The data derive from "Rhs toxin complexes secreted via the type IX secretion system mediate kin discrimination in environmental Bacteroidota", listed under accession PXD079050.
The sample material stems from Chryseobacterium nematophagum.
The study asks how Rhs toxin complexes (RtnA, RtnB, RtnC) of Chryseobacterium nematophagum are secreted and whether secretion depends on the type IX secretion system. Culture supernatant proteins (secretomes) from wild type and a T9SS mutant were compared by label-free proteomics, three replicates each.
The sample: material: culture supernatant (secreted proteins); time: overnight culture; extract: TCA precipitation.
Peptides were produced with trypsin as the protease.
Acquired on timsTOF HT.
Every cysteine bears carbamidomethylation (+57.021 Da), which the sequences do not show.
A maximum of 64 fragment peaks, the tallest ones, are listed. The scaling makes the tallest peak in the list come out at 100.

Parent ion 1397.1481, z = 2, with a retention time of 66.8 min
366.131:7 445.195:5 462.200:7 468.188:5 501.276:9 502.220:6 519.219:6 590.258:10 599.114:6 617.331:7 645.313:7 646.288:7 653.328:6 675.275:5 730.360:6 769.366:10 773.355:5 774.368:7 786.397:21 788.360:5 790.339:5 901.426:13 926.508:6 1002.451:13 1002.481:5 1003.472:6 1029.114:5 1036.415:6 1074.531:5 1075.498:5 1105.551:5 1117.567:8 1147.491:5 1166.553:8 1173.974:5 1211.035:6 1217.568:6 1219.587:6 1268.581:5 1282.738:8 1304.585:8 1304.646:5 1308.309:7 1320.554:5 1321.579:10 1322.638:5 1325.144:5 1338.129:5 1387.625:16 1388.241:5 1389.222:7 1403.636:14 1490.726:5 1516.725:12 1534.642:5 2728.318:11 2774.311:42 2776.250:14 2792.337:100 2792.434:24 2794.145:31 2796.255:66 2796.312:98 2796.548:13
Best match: NM(+15.99)VTGAAQ(+0.98)MDGAILVCAATDGPMPQTR
ID confidence: leaning
Other candidates: NM(+15.99)VTGAAQMDGAILVCAATDGPMPQTR as its M+1 isotope, doubtful
Deamidation and a 13C precursor both add about 1 Da.
Protein: Elongation factor Tu (tuf, A0A3M7TJ53)
Protein's organism: Chryseobacterium nematophagum
Fragment ions for the first candidate:
| m/z | ion |
|---|---|
| 786.397 | y7 |
| 1403.636 | y13 |
| 901.426 | y8 |
| 1516.725 | y14 |
| 590.258 | b6 |
| 769.366 | y7-NH3 |
| 501.276 | y4 |
| 1166.553 | y23^2+ |
| 1304.585 | y12 |
| 462.200 | b4 |
| 1036.415 | b10 |
| 519.219 | b5 |
| 790.339 | b8 |
| 1002.481 | y9 |